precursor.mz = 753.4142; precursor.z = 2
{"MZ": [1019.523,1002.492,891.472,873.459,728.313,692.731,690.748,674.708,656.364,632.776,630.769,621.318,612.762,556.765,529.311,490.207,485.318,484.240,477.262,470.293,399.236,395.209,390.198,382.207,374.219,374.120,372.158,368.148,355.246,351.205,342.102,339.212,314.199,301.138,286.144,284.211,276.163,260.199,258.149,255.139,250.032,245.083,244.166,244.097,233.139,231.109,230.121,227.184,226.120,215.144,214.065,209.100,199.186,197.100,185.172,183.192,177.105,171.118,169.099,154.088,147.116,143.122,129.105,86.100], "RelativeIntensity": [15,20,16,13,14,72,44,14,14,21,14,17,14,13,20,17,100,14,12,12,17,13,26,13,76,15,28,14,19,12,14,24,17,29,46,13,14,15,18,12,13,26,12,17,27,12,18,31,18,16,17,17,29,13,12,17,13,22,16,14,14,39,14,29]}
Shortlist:
  LLM(ox)IQENYPQLK, 99%
Theoretical neutral mass: 1504.7960 Da; Error: +11.9 ppm; Bond coverage: 7 of 11; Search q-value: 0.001; Observed mass: 1504.814 Da
Fragment annotation: 86.100 = Imm-L/I; 129.105 = y1-H2O; 147.116 = y1; 199.186 = a2; 227.184 = b2; 260.199 = y2; 339.212 = internal PQL; 372.158 = internal QEN; 374.219 = b3; 485.318 = y4; 873.459 = y7-H2O; 891.472 = y7; 1002.492 = y8-NH3; 1019.523 = y8

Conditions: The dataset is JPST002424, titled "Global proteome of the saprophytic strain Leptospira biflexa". Experimental condition: organism: Leptospira biflexa; strain: serovar Patoc strain Patoc 1 (Paris); fraction: gel section 9. The peptides result from digestion with trypsin. Instrument: Q Exactive.